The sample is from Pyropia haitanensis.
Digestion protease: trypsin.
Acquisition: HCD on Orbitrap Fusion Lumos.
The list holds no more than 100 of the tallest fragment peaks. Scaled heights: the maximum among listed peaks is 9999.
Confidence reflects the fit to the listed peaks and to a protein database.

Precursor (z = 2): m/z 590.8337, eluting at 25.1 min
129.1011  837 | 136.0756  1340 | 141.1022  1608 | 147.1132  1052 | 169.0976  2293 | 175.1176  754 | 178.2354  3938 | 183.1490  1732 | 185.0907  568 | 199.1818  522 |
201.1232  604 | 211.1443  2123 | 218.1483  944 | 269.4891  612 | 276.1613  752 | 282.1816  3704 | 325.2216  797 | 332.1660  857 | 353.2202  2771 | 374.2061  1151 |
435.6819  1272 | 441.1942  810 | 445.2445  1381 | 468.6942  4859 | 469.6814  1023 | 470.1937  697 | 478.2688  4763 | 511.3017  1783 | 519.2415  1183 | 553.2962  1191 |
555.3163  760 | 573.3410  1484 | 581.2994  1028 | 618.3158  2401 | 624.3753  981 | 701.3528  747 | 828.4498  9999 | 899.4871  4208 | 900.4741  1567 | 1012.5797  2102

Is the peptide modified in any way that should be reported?
Modifications to report: none.

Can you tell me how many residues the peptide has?
It has 11 residues.

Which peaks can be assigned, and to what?
y1 +K	147.1132
y4 +QDE	519.2415
y5 +V	618.3158
y7 +PI	828.4498
y8 +A	899.4871
y9 +L	1012.5797
y10^2+ +P	555.3163
b2 +AP	169.0976
b3 +L	282.1816
b4 +A	353.2202
y1-18	129.1011
a2	141.1022
internal PL-28	183.1490
internal PL	211.1443
internal PIVQD	553.2962

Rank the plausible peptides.
APLAPIVQDEK 99%

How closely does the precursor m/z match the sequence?
That is an error of +2.5 ppm, since the calculated m/z is 590.8322.

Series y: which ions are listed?
y1, y4, y5, y7, y8, y9 and y10.